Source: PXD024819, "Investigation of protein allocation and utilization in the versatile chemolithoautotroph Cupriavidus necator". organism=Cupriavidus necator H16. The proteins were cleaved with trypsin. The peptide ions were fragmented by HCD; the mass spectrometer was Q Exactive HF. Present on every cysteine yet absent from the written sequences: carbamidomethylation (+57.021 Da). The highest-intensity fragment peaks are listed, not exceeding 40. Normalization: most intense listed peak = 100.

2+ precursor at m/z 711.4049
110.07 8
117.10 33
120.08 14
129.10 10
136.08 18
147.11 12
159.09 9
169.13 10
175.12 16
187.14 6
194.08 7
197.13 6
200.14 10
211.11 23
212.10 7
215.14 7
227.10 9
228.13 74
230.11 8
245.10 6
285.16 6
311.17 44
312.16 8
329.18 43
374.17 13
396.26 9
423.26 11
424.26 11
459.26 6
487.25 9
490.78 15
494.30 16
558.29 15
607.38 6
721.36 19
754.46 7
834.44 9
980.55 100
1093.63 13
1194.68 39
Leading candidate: VQTLPEFIAYLK, 0.99
Chemical formula: C69H108N14O18
Mass error: -1.0 ppm
Source protein: Probable extra-cytoplasmic solute receptor (H16_A1646, Q0KB43)
Protein positions: 142-153
Species: Cupriavidus necator
Residues whose order the peaks leave open: V1-Q2, P5-F7, Y10-L11
Assigned peaks:
110.07 8 unassigned
117.10 33 unassigned
120.08 14 immonium F
129.10 10 y1-H2O
136.08 18 immonium Y
147.11 12 y1
159.09 9 unassigned
169.13 10 unassigned
175.12 16 unassigned
187.14 6 internal-TL-CO
194.08 7 unassigned
197.13 6 internal-TL-H2O
200.14 10 a2
211.11 23 b2-NH3
212.10 7 internal-QT-H2O
215.14 7 internal-TL
227.10 9 internal-PE
228.13 74 b2
230.11 8 internal-QT
245.10 6 unassigned
285.16 6 unassigned
311.17 44 b3-H2O
312.16 8 b3-NH3
329.18 43 b3
374.17 13 internal-PEF
396.26 9 unassigned
423.26 11 y3
424.26 11 b4-H2O
459.26 6 unassigned
487.25 9 internal-LPEF
490.78 15 y8++
494.30 16 y4
558.29 15 internal-PEFIA
607.38 6 y5
721.36 19 internal-PEFIAY
754.46 7 unassigned
834.44 9 unassigned
980.55 100 y8
1093.63 13 y9
1194.68 39 y10